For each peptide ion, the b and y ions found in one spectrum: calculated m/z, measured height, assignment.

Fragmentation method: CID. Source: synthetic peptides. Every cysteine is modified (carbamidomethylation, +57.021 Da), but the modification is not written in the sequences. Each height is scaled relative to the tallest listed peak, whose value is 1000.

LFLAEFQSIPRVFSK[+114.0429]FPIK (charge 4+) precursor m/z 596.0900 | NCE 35
- 261.160 (110) [b(2)+]
- 357.250 (10) [y(3)+]
- 374.244 (40) [b(3)+]
- 417.248 (10) [y(6)++]
- 445.281 (50) [b(4)+]
- 482.626 (20) [y(11)+++]
- 504.318 (20) [y(4)+]
- 511.636 (30) [y(12)+++]
- 554.323 (50) [y(13)+++]
- 574.324 (90) [b(5)+]
- 603.345 (20) [y(14)+++]
- 646.360 (30) [y(15)+++]
- 666.893 (480) [y(10)++]
- 670.039 (200) [y(16)+++]
- 707.733 (10) [y(17)+++]
- 708.054 (1000) [b(17)+++]
- 721.392 (40) [b(6)+]
- 723.435 (70) [y(11)++]
- 745.749 (20) [b(18)+++]
- 746.456 (10) [y(5)+]
- 756.756 (80) [y(18)+++]
- 766.951 (290) [y(12)++]
- 830.980 (50) [y(13)++]
- 833.488 (10) [y(6)+]
- 849.451 (20) [b(7)+]
- 904.515 (30) [y(14)++]
- 936.483 (40) [b(8)+]
- 969.036 (20) [y(15)++]

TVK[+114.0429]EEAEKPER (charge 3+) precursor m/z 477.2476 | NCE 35
- 201.123 (50) [b(2)+]
- 365.198 (40) [y(6)++]
- 401.214 (60) [y(3)+]
- 429.719 (40) [y(7)++]
- 443.261 (110) [b(3)+]
- 494.241 (90) [y(8)++]
- 529.309 (20) [y(4)+]
- 615.310 (1000) [y(9)++]
- 658.352 (30) [y(5)+]
- 664.844 (20) [y(10)++]
- 701.346 (20) [b(5)+]

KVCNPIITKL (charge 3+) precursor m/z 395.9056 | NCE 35
- 132.102 (10) [y(1)+]
- 237.668 (30) [y(4)++]
- 300.152 (150) [b(5)++]
- 342.736 (670) [y(6)++]
- 356.694 (570) [b(6)++]
- 361.245 (50) [y(3)+]
- 413.236 (40) [b(7)++]
- 474.329 (1000) [y(4)+]
- 502.244 (80) [b(4)+]
- 527.807 (50) [b(9)++]
- 529.307 (20) [y(9)++]
- 599.297 (20) [b(5)+]
- 712.381 (20) [b(6)+]